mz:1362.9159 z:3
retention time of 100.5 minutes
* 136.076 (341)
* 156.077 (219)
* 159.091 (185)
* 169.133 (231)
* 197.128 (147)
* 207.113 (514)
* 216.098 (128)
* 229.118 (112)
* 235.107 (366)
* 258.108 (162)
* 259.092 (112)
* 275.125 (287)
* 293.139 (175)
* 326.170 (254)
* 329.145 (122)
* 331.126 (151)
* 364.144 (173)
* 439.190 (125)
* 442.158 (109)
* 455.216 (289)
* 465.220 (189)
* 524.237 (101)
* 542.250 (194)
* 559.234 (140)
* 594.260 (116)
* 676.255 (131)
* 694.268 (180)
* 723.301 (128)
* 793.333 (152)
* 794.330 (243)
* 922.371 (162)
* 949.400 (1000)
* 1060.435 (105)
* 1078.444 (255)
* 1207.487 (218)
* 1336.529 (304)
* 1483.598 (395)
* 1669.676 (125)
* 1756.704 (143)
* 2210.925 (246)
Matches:
  AYESQDVEVEGQAAAGEAAPVEESWFEEEPEEETAHH, probability 99%
Formula: C175H248N44O70
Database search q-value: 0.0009
Order not fixed by the main ion series: A1-Y2, E3-D6, V9-A19, P20-E23, P30-E31, T34-A35
Peaks accounted for:
| m/z | ion |
|---|---|
| 949.400 | y8 |
| 207.113 | a2 |
| 1483.598 | y12 |
| 235.107 | b2 |
| 136.076 | Y immonium |
| 1336.529 | y11 |
| 455.216 | int. PVEE |
| 275.125 | y2-H2O |
| 1078.444 | y9 |
| 326.170 | int. PVE |
| 2210.925 | y18 |
| 169.133 | int. PV-CO |
| 156.077 | y1 |
| 1207.487 | y10 |
| 465.220 | y4 |
| 159.091 | W immonium |
| 694.268 | b6 |
| 293.139 | y2 |
| 258.108 | int. AGE |
| 922.371 | b8 |
| 793.333 | b7 |
| 331.126 | int. SQD |
| 197.128 | int. PV |
| 1756.704 | y14 |
| 676.255 | b6-H2O |
| 216.098 | int. SQ |
| 723.301 | y6 |
| 439.190 | int. ETAH |
| 1669.676 | y13 |
| 329.145 | int. AAGE |
| 594.260 | y5 |
| 229.118 | int. VE |
| 259.092 | int. EE |
| 1060.435 | y9-H2O |

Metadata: The study profiles surface-exposed and secreted proteins of allergenic fungal conidia by trypsin shaving, comparing the Aspergillus fumigatus surface proteome across growth temperatures and germination stages, and extends the comparison to Alternaria alternata, Penicillium rubens and Cladosporium herbarum. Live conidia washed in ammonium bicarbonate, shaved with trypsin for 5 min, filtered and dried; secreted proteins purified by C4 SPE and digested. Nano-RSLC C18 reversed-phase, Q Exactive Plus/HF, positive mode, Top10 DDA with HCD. Sample details: strain: CEA10; material: resting conidia. Proteolytic enzyme: trypsin.